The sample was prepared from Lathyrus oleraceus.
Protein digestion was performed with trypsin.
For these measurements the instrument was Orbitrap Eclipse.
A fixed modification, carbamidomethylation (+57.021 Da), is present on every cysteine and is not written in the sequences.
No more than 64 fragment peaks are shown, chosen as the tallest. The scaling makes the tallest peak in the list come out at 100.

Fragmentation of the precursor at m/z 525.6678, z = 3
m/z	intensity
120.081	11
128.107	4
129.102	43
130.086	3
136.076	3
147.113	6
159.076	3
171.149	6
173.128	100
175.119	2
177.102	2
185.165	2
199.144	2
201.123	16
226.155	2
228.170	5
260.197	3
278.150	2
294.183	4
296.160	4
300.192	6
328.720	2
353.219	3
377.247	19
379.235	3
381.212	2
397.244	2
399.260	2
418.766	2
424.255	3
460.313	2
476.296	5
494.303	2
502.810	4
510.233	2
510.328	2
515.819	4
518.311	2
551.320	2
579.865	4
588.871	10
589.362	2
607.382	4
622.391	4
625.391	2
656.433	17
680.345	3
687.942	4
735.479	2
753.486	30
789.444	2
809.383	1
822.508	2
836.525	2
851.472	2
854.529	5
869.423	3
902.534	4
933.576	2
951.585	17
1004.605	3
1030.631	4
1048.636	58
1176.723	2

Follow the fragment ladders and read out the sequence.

Neutral precursor mass: 1573.982 Da, from m/z 525.6678 at charge 3+.

For the y series, read from the C-terminus and start from water plus a proton (19.018):
y1 147.113: +128.095 = K
y2 260.197: +113.084 = L/I
y4 460.313: +200.116 = a gap that could be L/I + S, or T + V
y6 656.433: +196.120 = a gap that could be P + V
y7 753.486: +97.053 = P
y8 854.529: +101.043 = T
y9 951.585: +97.056 = P
y10 1048.636: +97.051 = P
Intact peptide (MH+) less the final y ion: 526.35 = an open gap

b ladder from the N-terminus, baseline proton = 1.007:
b2 201.123: +200.116 = a gap that could be L/I + S, or T + V
b3 300.192: +99.069 = V
b4 399.260: +99.068 = V
b? 822.508: +423.248 = an open gap

Given the precursor mass, the b ion at 399.260 and the y ion at 1048.636 break bonds that are 128.10 apart: K

These steps get as far as [gap 200.116]VVKPPTP[gap 196.120][gap 200.116]LK, leaving the gaps open. L is written for L/I.

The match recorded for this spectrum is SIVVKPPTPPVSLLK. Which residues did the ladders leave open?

- SI: calculated 200.116, observed 200.116
- PV: calculated 196.121, observed 196.120
- SL: calculated 200.116, observed 200.116
Its calculated mass is 1573.981 Da, and the precursor gives 1573.982.

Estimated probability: 0.99
Fragment ions: y1-H2O = 129.102, y1-NH3 = 130.086, y1 = 147.113, internal-VV-CO = 171.149, a2 = 173.128, internal-VV = 199.144, b2 = 201.123, internal-KP = 226.155, internal-VK = 228.170, y2 = 260.197, internal-PPT-H2O = 278.150, internal-PPV = 294.183, internal-PPT = 296.160, b3 = 300.192, y6++ = 328.720, y7++ = 377.247, internal-PPVS = 381.212, internal-PVSL = 397.244, b4 = 399.260, y8-H2O++ = 418.766, internal-KPPT = 424.255, y4 = 460.313, y9++ = 476.296, b5-NH3 = 510.328, y10-H2O++ = 515.819, y11-H2O++ = 579.865, y11++ = 588.871, b6-NH3 = 607.382, y6 = 656.433, y13++ = 687.942, y7-H2O = 735.479, y7 = 753.486, b8 = 822.508, y8-H2O = 836.525, y8 = 854.529, b9-NH3 = 902.534, y9-H2O = 933.576, y9 = 951.585, y10-H2O = 1030.631, y10 = 1048.636